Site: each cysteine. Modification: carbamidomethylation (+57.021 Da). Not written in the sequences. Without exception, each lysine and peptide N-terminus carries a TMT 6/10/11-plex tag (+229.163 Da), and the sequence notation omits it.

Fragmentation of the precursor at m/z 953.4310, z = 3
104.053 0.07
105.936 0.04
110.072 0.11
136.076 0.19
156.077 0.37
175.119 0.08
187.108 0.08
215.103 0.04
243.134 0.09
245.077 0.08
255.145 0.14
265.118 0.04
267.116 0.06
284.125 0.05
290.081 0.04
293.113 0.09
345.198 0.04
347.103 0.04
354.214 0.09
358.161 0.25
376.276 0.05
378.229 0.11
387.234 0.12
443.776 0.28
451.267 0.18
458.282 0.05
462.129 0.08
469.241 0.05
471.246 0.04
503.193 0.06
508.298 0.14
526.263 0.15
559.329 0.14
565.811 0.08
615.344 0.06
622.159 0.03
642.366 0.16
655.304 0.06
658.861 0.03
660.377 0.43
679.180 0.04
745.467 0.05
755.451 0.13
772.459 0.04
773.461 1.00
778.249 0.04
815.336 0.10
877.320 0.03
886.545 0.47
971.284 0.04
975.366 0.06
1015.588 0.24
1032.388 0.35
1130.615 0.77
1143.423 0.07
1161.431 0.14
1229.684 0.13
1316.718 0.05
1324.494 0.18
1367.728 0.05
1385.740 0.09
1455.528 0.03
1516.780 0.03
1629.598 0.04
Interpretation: DLTTLLEDVSSMYEGCCEGDVVH
Probability: 0.99
Not ruled out: n/a
PTMs: only the fixed ones
Formula: C116[13C]4H189N28[15N]O45S3
Monoisotopic mass: 2857.2659 Da
Error: +1.8 ppm
Explained intensity: 81%
Bonds covered: 22 of 22
Protein: Afamin (Afm, O89020)
Neutral mass: 2857.271 Da
Order not fixed by the main ion series: none
Labelled peaks:
104.053 0.07 [M immonium]
105.936 0.04 [?]
110.072 0.11 [H immonium]
136.076 0.19 [Y immonium]
156.077 0.37 [y1]
175.119 0.08 [?]
187.108 0.08 [int(VS)]
215.103 0.04 [int(DV)]
243.134 0.09 [int(LE)]
245.077 0.08 [int(ED)]
255.145 0.14 [y2]
265.118 0.04 [int(YE-28)]
267.116 0.06 [?]
284.125 0.05 [?]
290.081 0.04 [int(CE)]
293.113 0.09 [int(YE)]
345.198 0.04 [b1]
347.103 0.04 [int(EGC)]
354.214 0.09 [y3]
358.161 0.25 [int(LED)]
376.276 0.05 [?]
378.229 0.11 [?]
387.234 0.12 [?]
443.776 0.28 [?]
451.267 0.18 [?]
458.282 0.05 [b2]
462.129 0.08 [int(CEGD)]
469.241 0.05 [y4]
471.246 0.04 [int(LLED)]
503.193 0.06 [?]
508.298 0.14 [?]
526.263 0.15 [y5]
559.329 0.14 [b3]
565.811 0.08 [?]
615.344 0.06 [?]
622.159 0.03 [?]
642.366 0.16 [b4-18]
655.304 0.06 [y6]
658.861 0.03 [?]
660.377 0.43 [b4]
679.180 0.04 [?]
745.467 0.05 [a5]
755.451 0.13 [b5-18]
772.459 0.04 [?]
773.461 1.00 [b5]
778.249 0.04 [?]
815.336 0.10 [y7]
877.320 0.03 [?]
886.545 0.47 [b6]
971.284 0.04 [?]
975.366 0.06 [y8]
1015.588 0.24 [b7]
1032.388 0.35 [y9]
1130.615 0.77 [b8]
1143.423 0.07 [y10-18]
1161.431 0.14 [y10]
1229.684 0.13 [b9]
1316.718 0.05 [b10]
1324.494 0.18 [y11]
1367.728 0.05 [?]
1385.740 0.09 [b11-18]
1455.528 0.03 [y12]
1516.780 0.03 [b12-18]
1629.598 0.04 [y14]

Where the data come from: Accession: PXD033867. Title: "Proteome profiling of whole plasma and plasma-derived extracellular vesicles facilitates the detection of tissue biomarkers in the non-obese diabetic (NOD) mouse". The sample was taken from Mus musculus. Sample details: strain: NOD; fraction: HiRIEF fraction 01. Peptides were generated by digestion with trypsin. Recorded with HCD fragmentation (instrument: Q Exactive HF).